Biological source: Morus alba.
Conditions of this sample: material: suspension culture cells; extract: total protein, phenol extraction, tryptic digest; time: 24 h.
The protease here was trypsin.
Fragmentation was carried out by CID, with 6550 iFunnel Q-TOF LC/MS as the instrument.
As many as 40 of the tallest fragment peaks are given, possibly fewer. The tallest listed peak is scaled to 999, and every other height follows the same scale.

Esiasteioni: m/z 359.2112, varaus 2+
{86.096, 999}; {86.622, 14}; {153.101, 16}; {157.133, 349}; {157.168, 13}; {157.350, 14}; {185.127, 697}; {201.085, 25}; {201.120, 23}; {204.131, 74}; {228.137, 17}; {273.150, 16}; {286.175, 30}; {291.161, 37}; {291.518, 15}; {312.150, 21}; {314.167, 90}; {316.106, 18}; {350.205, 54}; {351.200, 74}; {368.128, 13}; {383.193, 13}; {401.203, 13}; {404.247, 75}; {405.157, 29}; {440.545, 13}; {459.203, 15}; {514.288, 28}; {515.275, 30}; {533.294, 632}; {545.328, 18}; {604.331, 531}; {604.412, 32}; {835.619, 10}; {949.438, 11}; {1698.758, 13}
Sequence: LAEISGK
Confidence in the match: 98%
Other possibilities: none in contention
Theoretical neutral mass: 716.4069 Da
Precursor mass error: +1.4 ppm
Matched intensity: 91%
Source protein: Phosphoglycerate kinase (L484_003013, W9QWX1)
What each peak is:
m/z 86.10: immonium L/I
m/z 157.13: a(2)
m/z 185.13: b(2)
m/z 201.09: int. AE
m/z 201.12: int. IS
m/z 204.13: y(2)
m/z 273.15: y(3)-H2O
m/z 286.18: a(3)
m/z 291.16: y(3)
m/z 314.17: b(3)
m/z 350.21: prec-H2O²⁺
m/z 401.20: int. AEIS
m/z 404.25: y(4)
m/z 514.29: b(5)
m/z 515.28: y(5)-H2O
m/z 533.29: y(5)
m/z 604.33: y(6)